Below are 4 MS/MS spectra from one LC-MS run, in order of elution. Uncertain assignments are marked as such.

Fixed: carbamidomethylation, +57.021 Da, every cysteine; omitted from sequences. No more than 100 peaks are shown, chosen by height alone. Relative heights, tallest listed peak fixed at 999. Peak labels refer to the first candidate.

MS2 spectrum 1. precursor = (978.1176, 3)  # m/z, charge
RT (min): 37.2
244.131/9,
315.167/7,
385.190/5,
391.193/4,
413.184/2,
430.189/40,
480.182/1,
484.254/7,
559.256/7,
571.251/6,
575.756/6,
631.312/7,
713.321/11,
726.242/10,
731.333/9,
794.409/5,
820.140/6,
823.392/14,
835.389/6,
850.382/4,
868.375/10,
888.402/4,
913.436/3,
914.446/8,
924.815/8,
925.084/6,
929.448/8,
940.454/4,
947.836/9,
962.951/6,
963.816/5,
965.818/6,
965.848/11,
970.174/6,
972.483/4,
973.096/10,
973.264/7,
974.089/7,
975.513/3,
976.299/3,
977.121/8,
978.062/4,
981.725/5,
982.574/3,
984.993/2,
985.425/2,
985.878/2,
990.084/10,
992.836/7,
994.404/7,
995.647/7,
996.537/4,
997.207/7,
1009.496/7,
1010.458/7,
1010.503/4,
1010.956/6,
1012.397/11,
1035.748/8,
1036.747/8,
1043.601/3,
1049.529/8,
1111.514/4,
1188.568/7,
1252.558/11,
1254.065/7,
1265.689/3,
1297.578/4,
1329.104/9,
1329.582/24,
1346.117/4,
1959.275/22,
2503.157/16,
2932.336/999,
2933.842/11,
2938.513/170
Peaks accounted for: 2932.336 is parent | 430.189 is b4 | 2503.157 is y22 | 823.392 is y7 | 713.321 is b6 | 244.131 is b2 | 1329.104 is b24++ | 1010.458 is y18++ | 1009.496 is y9 | 315.167 is b3 | 1010.956 is y18++ iso1 | 391.193 is y3 | 888.402 is y16++ | 1010.503 is y9 iso1 | 913.436 is b8
Call: DKADPWVTPFEADAEHNVSPTYADTR (confidence 0.60)
Measured neutral mass: 2931.331 Da

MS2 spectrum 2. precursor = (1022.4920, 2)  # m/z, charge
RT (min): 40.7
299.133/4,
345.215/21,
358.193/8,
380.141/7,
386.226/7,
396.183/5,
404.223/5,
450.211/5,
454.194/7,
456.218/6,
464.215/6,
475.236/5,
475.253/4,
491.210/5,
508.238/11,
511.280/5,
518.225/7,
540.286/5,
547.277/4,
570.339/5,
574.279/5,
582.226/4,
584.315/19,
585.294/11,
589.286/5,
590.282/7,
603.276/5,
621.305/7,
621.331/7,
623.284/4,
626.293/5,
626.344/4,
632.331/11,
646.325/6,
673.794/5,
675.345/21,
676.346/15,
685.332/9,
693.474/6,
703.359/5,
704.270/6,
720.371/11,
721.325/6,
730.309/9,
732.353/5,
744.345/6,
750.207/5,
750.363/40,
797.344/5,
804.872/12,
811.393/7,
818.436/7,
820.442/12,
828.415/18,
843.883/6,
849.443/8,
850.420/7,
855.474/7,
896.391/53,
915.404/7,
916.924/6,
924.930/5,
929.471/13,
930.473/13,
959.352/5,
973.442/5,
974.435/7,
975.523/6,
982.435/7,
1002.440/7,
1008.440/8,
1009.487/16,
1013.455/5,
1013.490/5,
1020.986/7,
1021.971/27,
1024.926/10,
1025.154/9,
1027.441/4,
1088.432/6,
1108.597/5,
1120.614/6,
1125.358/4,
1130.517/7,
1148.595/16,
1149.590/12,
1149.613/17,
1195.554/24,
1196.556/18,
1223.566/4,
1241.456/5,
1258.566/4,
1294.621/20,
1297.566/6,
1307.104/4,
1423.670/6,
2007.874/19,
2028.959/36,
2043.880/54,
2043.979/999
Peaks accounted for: 2043.979 is parent | 896.391 is y7 | 750.363 is b6 | 1195.554 is y9 | 1294.621 is y10 | 1196.556 is y9 iso1 | 1148.595 is b9 | 1149.590 is b9 iso1 | 508.238 is b4 | 1423.670 is y11 | 732.353 is b6-H2O | 1013.490 is parent-H2O++ | 491.210 is b4-NH3
Call: KTYDLEVWLPSQDMYR (confidence 0.90)
Explained intensity: 62%
Measured neutral mass: 2042.969 Da
Residues whose order the peaks leave open: K1-D4, W8-L9, P10-R16

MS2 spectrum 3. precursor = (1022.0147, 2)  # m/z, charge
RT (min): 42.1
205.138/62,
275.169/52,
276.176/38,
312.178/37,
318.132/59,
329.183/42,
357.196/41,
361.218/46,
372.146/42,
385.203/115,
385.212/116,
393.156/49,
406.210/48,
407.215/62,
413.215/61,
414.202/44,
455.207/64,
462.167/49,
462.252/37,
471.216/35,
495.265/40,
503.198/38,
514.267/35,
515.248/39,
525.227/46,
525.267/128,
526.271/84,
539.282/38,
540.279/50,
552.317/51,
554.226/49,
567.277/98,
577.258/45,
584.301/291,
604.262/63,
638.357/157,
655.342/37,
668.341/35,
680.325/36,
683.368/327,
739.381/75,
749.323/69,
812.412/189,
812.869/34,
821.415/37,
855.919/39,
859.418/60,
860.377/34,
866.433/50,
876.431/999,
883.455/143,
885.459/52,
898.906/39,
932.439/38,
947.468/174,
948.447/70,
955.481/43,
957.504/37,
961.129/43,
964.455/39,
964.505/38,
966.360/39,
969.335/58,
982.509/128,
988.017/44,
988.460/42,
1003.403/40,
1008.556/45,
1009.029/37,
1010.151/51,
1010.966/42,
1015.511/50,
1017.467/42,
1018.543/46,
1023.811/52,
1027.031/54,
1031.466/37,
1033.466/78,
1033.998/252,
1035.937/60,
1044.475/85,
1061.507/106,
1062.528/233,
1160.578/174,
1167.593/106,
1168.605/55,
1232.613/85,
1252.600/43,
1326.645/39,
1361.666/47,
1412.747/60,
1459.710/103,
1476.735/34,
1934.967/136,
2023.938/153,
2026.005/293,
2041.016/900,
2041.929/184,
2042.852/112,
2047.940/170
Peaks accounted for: 876.431 is y8 | 683.368 is b7 | 584.301 is b6 | 812.412 is b8 | 947.468 is y9 | 1160.578 is y11 | 883.455 is b9 | 982.509 is b10 | 385.212 is b4 | 1167.593 is b12 | 1061.507 is y10 | 1459.710 is y14 | 567.277 is b6-NH3 | 1044.475 is y10-NH3 | 859.418 is y8-NH3 | 1168.605 is b12 iso1 | 275.169 is y3 | 866.433 is b9-NH3 | 406.210 is y4 | 495.265 is b5-H2O | 964.505 is b10-H2O | 821.415 is y16-NH3++
Call: GDLVQAVEAVNAPPEFMAGK (confidence 0.99)
Explained intensity: 36%
Measured neutral mass: 2042.015 Da
Residues whose order the peaks leave open: G1-V4, Q5-A6, P13-F16, A18-K20

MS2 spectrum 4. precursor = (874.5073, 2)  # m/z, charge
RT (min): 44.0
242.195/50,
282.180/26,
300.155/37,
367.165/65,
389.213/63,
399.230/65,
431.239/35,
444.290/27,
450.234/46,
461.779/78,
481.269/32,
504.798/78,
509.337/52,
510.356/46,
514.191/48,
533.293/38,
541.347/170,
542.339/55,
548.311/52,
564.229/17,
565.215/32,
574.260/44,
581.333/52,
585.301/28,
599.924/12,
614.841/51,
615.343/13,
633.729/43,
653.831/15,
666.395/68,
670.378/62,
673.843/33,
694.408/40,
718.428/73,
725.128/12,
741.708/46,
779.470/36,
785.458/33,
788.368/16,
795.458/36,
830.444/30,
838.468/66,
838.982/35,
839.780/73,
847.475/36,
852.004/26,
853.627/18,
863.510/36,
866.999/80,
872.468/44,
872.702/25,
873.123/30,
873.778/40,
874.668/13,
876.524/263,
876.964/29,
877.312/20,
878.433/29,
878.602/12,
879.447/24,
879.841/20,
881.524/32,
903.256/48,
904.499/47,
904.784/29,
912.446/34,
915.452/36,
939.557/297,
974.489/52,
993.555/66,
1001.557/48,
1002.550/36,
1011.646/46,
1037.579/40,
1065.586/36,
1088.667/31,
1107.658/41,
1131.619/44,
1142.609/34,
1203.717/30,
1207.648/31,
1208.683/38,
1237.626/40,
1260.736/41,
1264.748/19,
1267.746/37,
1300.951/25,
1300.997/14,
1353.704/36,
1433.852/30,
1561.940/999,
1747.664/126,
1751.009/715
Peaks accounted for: 1561.940 is y14 | 939.557 is y8 | 541.347 is y5 | 461.779 is y8-NH3++ | 399.230 is int(RLE) | 670.378 is y6 | 581.333 is b6 | 450.234 is b5-H2O | 694.408 is b7 | 1037.579 is y9-NH3 | 300.155 is b3 | 838.982 is y15++ | 1207.648 is b11 | 444.290 is y4 | 282.180 is int(LPA)
Call: ADLPALLDRLEPVVAR (confidence 0.99)
Explained intensity: 34%
Measured neutral mass: 1747.000 Da
Residues whose order the peaks leave open: P4-L6, R9-L10, V13-R16

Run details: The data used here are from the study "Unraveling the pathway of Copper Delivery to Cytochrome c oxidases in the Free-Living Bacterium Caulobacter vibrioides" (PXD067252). The analysed material came from Caulobacter vibrioides NA1000. Digestion: trypsin. Instrument of acquisition: timsTOF Pro.